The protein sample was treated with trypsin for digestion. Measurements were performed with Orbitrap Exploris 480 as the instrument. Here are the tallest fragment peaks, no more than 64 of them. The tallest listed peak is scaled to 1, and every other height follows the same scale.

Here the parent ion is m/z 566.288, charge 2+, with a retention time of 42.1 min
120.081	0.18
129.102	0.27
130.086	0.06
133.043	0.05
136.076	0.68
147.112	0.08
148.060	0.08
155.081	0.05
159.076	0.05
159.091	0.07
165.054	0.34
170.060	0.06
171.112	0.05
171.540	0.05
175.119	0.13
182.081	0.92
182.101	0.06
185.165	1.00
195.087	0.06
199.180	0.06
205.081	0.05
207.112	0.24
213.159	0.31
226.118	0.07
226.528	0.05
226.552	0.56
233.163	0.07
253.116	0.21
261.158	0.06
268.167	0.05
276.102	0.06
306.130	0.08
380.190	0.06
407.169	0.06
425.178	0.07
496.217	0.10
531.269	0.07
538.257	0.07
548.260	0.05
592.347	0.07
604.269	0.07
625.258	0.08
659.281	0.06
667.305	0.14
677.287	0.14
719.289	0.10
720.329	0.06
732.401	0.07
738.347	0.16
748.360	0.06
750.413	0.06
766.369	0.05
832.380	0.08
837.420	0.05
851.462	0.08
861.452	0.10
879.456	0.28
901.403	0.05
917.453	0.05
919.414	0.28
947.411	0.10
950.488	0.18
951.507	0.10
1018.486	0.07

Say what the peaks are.
182.081 = y1 +Y | 253.116 = y2 +A | 677.287 = y6 | 919.414 = y8 +IE | 1018.486 = y9 +V | 213.159 = b2 +LV | 592.347 = b5 +IEH | 750.413 = b7 +GT | 879.456 = b8 +E | 950.488 = b9 +A | 659.281 = y6-H2O | 901.403 = y8-H2O | 732.401 = b7-H2O | 861.452 = b8-H2O | 185.165 = a2 | 851.462 = a8 | 159.076 = GT internal | 195.087 = HG internal | 380.190 = IEH internal | 425.178 = EHGT internal | 136.076 = immonium Y

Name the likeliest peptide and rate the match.
LVIEHGTEAY, very high